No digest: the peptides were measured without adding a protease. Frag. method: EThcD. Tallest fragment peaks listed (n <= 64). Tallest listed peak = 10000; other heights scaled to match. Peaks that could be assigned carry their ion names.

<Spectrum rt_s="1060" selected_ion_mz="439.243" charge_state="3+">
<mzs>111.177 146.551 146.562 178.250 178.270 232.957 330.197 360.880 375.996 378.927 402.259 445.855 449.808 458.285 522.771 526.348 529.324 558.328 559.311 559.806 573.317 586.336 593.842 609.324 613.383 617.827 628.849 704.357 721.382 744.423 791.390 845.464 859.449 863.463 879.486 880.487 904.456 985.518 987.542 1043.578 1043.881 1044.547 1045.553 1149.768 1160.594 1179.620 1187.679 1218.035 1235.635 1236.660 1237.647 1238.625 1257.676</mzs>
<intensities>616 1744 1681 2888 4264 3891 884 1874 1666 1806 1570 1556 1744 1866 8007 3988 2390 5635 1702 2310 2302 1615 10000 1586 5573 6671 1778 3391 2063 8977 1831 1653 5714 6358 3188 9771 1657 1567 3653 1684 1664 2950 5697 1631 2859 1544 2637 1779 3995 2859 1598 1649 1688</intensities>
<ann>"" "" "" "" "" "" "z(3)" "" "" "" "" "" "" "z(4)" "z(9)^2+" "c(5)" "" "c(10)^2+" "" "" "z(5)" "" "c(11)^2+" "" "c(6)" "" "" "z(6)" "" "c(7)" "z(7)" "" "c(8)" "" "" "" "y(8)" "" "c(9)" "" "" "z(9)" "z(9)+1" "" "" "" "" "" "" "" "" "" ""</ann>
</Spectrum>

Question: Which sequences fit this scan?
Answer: VVGRPSMDKKAQ
Reliability: 0.99

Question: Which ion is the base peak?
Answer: The ion at m/z 593.842 is c(11)^2+, corresponding to the first 11 residues (VVGRPSMDKKA), charge 2+.